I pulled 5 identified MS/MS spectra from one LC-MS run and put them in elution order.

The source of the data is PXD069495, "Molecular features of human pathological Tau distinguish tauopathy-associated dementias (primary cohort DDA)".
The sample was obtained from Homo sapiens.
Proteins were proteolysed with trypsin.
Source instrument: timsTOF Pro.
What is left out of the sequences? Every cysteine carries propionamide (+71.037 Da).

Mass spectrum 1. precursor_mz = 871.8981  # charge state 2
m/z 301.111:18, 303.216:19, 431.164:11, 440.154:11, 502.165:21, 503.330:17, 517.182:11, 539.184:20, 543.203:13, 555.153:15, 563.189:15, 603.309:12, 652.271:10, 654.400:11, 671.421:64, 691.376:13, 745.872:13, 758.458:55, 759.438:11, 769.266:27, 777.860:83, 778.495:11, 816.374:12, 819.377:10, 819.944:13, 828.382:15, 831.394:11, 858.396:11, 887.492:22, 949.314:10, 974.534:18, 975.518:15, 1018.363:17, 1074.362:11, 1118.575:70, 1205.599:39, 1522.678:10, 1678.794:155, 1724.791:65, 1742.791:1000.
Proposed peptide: STSM(ox)DSGSSESPASLKR [0.99]
Chemical formula: C67H115N21O31S; Precursor mass error: +1.6 ppm; Cleavages seen: 10 of 16; Precursor neutral mass: 1741.782 Da; Order taken from the database: S3-D5, G7-S8, P12-A13, S14-L15, K16-R17
Fragment ions: 1742.791 = prec; 777.860 = y15^2+; 1118.575 = y11; 671.421 = y6; 758.458 = y7; 1205.599 = y12; 769.266 = b8; 887.492 = y8; 303.216 = y2; 974.534 = y9; 503.330 = y4; 828.382 = y16^2+; 603.309 = y12^2+; 654.400 = y6-NH3; 819.377 = y16-H2O^2+

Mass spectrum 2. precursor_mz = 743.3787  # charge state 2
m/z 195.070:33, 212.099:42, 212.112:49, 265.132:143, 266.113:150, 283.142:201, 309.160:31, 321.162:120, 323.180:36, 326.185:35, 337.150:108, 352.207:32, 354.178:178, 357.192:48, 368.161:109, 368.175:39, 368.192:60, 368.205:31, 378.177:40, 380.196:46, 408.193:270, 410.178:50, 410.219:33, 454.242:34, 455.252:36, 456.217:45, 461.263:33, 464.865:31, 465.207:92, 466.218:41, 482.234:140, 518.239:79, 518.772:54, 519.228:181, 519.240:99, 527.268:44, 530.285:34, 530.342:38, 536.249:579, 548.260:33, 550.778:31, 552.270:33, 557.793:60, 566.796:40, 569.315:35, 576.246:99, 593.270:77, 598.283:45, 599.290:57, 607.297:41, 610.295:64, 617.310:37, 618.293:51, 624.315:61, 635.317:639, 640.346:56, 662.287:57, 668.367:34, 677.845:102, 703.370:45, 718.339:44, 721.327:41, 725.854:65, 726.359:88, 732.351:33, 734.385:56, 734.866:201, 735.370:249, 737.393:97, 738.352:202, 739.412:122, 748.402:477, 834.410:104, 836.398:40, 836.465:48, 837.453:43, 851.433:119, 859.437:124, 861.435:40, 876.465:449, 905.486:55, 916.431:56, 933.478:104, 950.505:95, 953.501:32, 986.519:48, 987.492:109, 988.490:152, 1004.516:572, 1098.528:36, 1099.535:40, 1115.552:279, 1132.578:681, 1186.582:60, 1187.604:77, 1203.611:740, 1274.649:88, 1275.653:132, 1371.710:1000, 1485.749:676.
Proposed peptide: NPAAQQQLVQSCK [0.99]
Chemical formula: C61H104N20O21S; Precursor mass error: +1.5 ppm; Cleavages seen: 11 of 12; Precursor neutral mass: 1484.743 Da; Order taken from the database: C12-K13
Fragment ions: 1371.710 = y12; 1203.611 = y10; 1132.578 = y9; 1485.749 = prec; 635.317 = y5; 536.249 = y4; 1004.516 = y8; 748.402 = y6; 876.465 = y7; 1115.552 = y9-NH3; 408.193 = y3; 735.370 = prec-NH3^2+ M+1; 738.352 = b7; 734.866 = prec-NH3^2+; 283.142 = b3; 519.228 = y4-NH3; 354.178 = b4; 266.113 = b3-NH3; 265.132 = b3-H2O; 482.234 = b5; 1275.653 = y11 M+1; 859.437 = y7-NH3; 321.162 = y2; 851.433 = b8; 987.492 = y8-NH3; 337.150 = b4-NH3; 933.478 = b9-NH3; 834.410 = b8-NH3; 677.845 = y12-NH3^2+; 950.505 = b9; 465.207 = b5-NH3; 1274.649 = y11; 518.239 = y4-H2O; 593.270 = b6-NH3; 610.295 = b6; 368.192 = internal PAAQ; 557.793 = y9-H2O^2+; 1186.582 = y10-NH3; 734.385 = prec-H2O^2+; 618.293 = y5-NH3; 986.519 = y8-H2O; 456.217 = internal AQQQ; 212.099 = b2; 721.327 = b7-NH3; 566.796 = y9^2+; 617.310 = y5-H2O; 326.185 = a4; 454.242 = a5

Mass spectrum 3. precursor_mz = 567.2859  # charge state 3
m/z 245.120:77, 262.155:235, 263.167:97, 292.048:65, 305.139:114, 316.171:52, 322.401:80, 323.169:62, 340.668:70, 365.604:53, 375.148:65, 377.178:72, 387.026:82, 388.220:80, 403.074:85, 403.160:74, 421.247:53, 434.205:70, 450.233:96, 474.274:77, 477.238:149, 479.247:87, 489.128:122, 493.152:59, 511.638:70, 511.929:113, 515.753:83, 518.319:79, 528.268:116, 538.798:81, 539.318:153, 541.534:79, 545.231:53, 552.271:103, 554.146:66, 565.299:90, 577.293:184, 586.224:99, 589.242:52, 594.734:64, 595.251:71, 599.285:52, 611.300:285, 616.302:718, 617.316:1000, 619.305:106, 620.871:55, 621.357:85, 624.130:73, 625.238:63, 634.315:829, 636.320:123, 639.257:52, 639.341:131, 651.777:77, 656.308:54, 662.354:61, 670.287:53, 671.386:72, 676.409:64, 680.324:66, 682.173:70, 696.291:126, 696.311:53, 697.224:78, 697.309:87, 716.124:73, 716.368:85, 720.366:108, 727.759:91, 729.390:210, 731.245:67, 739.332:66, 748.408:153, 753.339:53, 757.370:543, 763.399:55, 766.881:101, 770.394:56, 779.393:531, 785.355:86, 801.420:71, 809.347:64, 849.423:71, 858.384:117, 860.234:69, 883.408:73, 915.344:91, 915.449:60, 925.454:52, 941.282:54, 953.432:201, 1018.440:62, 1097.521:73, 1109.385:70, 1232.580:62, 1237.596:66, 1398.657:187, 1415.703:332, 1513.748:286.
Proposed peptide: APPPSLTDCIGTVDSR [0.90]
Chemical formula: C71H118N20O26S; Precursor mass error: +6.6 ppm; Cleavages seen: 6 of 15; Precursor neutral mass: 1698.836 Da; Order taken from the database: A1-S5, L6-D8, T12-V13, D14-R16
Fragment ions: 634.315 = y6; 616.302 = y6-H2O; 757.370 = y14-H2O^2+; 779.393 = b8; 611.300 = internal PPSLTD; 729.390 = y7-H2O; 953.432 = b9; 577.293 = y5; 450.233 = b5; 377.178 = y3

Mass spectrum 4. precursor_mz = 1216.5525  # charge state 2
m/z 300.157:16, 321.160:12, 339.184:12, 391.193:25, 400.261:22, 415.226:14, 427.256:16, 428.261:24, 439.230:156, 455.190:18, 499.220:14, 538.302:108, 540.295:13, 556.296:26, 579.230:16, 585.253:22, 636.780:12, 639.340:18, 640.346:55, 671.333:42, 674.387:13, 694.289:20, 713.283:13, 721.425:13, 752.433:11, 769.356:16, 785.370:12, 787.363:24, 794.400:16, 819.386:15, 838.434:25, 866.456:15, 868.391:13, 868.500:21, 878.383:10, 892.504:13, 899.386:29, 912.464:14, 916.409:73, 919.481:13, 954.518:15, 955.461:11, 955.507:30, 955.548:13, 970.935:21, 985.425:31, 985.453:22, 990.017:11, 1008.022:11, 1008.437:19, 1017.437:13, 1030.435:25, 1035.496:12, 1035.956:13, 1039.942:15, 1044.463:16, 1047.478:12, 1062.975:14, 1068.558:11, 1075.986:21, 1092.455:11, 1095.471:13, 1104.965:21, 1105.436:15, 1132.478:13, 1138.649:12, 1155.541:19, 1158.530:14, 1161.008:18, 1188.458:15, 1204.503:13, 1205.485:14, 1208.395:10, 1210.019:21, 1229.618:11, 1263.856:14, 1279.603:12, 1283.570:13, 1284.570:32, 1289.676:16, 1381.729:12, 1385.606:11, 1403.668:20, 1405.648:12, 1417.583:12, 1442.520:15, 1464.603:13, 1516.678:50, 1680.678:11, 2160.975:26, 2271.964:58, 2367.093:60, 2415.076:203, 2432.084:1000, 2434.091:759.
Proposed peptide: LIEAEDNMNCQM(ox)SNITVTYR [0.99]
Chemical formula: C99H162N28O37S3; Precursor mass error: +3.6 ppm; Cleavages seen: 11 of 19; Precursor neutral mass: 2431.090 Da; Order taken from the database: L1-A4, Q11-N14, T18-R20
Fragment ions: 2432.084 = prec; 439.230 = y3; 538.302 = y4; 916.409 = b8; 1516.678 = y12; 671.333 = b6; 899.386 = b8-NH3; 556.296 = b5; 1030.435 = b9; 639.340 = y5; 427.256 = b4; 1204.503 = b10; 321.160 = y2-NH3; 785.370 = b7; 1385.606 = y11-NH3; 1680.678 = b14; 752.433 = y6

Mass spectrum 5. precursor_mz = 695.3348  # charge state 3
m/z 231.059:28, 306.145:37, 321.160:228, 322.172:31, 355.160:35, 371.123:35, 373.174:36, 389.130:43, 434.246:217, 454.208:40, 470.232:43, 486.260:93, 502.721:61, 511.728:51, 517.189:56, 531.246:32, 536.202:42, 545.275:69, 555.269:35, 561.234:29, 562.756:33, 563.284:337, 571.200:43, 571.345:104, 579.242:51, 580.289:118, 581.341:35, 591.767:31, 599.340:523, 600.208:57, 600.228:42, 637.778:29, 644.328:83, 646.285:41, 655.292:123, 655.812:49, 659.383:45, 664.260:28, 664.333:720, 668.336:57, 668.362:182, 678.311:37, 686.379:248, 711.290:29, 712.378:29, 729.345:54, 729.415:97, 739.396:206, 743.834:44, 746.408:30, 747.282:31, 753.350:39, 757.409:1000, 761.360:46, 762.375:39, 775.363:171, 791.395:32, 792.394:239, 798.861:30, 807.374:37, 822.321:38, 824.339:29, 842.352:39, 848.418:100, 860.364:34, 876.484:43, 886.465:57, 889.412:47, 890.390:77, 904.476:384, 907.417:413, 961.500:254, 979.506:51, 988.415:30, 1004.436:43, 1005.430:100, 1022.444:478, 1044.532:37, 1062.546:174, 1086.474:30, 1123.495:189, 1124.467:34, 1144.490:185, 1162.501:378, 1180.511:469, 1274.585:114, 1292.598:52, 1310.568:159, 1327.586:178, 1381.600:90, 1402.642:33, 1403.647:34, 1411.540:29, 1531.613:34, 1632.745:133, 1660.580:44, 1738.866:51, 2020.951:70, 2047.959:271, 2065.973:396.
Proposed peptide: KEDLISAFGTDDQTEICK [0.99]
Chemical formula: C88H142N22O34S; Precursor mass error: +2.2 ppm; Cleavages seen: 14 of 17; Precursor neutral mass: 2082.983 Da; Order taken from the database: K1-D3, C17-K18
Fragment ions: 757.409 = b7; 664.333 = y5; 599.340 = b5; 1022.444 = y8; 1180.511 = y10; 907.417 = y7; 904.476 = b8; 1162.501 = y10-H2O; 563.284 = y4; 961.500 = b9; 686.379 = b6; 792.394 = y6; 321.160 = y2; 434.246 = y3; 739.396 = b7-H2O; 1123.495 = y9; 668.362 = b6-H2O; 1327.586 = y11; 1062.546 = b10; 775.363 = y6-NH3; 1310.568 = y11-NH3; 1632.745 = b15-H2O; 655.292 = y11-H2O^2+; 580.289 = b11-H2O^2+; 1274.585 = b12-H2O; 571.345 = a5; 1005.430 = y8-NH3; 729.415 = a7; 486.260 = b4; 1381.600 = y12-NH3; 890.390 = y7-NH3; 545.275 = y4-H2O; 502.721 = y8-H2O^2+; 886.465 = b8-H2O; 1292.598 = b12; 511.728 = y8^2+; 889.412 = y7-H2O; 761.360 = b14^2+; 1004.436 = y8-H2O; 876.484 = a8; 389.130 = internal GTDD; 454.208 = y7^2+; 306.145 = internal SAF; 1044.532 = b10-H2O; 373.174 = b3; 355.160 = b3-H2O; 1403.647 = b13-NH3; 1402.642 = b13-H2O; 231.059 = internal DD